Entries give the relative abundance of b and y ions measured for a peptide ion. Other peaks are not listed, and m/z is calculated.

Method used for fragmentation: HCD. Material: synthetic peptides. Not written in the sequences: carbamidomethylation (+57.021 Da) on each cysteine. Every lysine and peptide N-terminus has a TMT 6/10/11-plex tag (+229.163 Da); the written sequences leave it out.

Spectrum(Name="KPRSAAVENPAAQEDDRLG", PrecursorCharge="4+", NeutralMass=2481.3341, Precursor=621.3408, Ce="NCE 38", mz=[294.218,345.224,390.257,433.271,460.251,471.286,503.637,527.316,535.348,536.257,575.278,584.882,587.428,649.403,704.321,706.425,754.951,790.470,825.988,832.380,903.417,974.454,1071.506], intensity=[1,9,1,10,15,36,2,2,4,2,9,6,2,30,12,100,4,5,2,11,27,4,2], assignment=["b1(2+)","y3","b7(3+)","b8(3+)","y4","b9(3+)","b10(3+)","b11(3+)","b6(2+)","y10(2+)","y5","b7(2+)","b1","b8(2+)","y6","b9(2+)","b10(2+)","b11(2+)","b12(2+)","y7","y8","y9","y10"])

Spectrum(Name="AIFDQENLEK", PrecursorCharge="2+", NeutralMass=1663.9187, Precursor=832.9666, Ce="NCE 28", mz=[301.207,376.276,414.291,505.318,561.360,618.402,676.387,732.445,804.445,861.488,933.488,989.547,1047.531,1104.573,1160.615,1251.642,1289.657,1364.726], intensity=[36,50,46,22,20,7,100,24,15,12,18,65,9,16,13,31,23,16], assignment=["b1","y1","b2","y2","b3","y3","b4","y4","b5","y5","b6","y6","b7","y7","b8","y8","b9","y9"])

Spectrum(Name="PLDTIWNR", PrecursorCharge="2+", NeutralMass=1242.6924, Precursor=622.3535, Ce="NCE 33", mz=[175.119,289.162,327.223,440.307,475.241,555.334,588.325,656.382,689.373,769.466,804.400,917.484,955.545,1069.588], intensity=[59,6,2,12,9,100,6,30,85,42,10,6,10,14], assignment=["y1","y2","b1","b2","y3","b3","y4","b4","y5","b5","y6","y7","b6","b7"])

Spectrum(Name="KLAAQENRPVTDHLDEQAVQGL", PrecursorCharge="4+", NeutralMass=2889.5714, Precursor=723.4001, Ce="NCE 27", mz=[132.102,189.123,317.182,386.278,416.250,457.282,487.287,550.347,594.681,615.346,640.367,678.062,685.419,759.418,783.480,802.104,825.783,858.806,891.517,901.492,920.500,960.047,1016.589,1074.102,1138.624], intensity=[14,12,36,2,7,4,1,9,19,21,28,14,2,32,1,60,100,32,6,5,1,4,2,1,1], assignment=["y1","y2","y3","b3(2+)","y4","b8(3+)","y5","b6(2+)","b12(3+)","y6","b13(3+)","b14(3+)","b8(2+)","b16(3+)","b10(2+)","b17(3+)","b18(3+)","b19(3+)","b12(2+)","b20(3+)","b21(3+)","b13(2+)","b14(2+)","b15(2+)","b16(2+)"])